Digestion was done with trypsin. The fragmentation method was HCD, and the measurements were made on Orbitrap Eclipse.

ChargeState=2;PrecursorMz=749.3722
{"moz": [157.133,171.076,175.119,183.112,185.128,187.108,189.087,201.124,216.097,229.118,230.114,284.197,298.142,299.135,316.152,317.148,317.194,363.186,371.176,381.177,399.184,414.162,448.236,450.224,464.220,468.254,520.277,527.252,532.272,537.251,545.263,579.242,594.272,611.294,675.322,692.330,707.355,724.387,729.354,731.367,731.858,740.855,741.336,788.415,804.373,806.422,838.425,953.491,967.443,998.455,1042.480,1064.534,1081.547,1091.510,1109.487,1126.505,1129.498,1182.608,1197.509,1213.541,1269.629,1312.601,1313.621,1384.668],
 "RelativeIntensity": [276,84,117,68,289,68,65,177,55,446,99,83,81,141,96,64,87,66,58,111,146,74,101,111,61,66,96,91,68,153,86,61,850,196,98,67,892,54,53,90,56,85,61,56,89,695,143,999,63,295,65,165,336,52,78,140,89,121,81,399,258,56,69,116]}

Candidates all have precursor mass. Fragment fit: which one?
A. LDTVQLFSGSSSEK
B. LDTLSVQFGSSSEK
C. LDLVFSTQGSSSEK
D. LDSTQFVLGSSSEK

Answer: D
A count of matched b and y ions gives 7 for A, 9 for B, 7 for C and 15 for D.

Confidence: confident, 99%
Peak assignments: 363.186 [y3], 450.224 [y4], 537.251 [y5], 594.272 [y6], 707.355 [y7], 806.422 [y8], 953.491 [y9], 1081.547 [y10], 1182.608 [y11], 1269.629 [y12], 1384.668 [y13], 229.118 [b2], 316.152 [b3], 545.263 [b5], 692.330 [b6], 788.415 [y8-H2O], 468.254 [y9-H2O++], 1064.534 [y10-NH3], 532.272 [y10-H2O++], 298.142 [b3-H2O], 399.184 [b4-H2O], 527.252 [b5-H2O], 201.124 [a2], 740.855 [p-NH3++], 171.076 [internal ST-H2O], 189.087 [internal ST], 230.114 [internal TQ], 299.135 [internal STQ-H2O], 317.148 [internal STQ]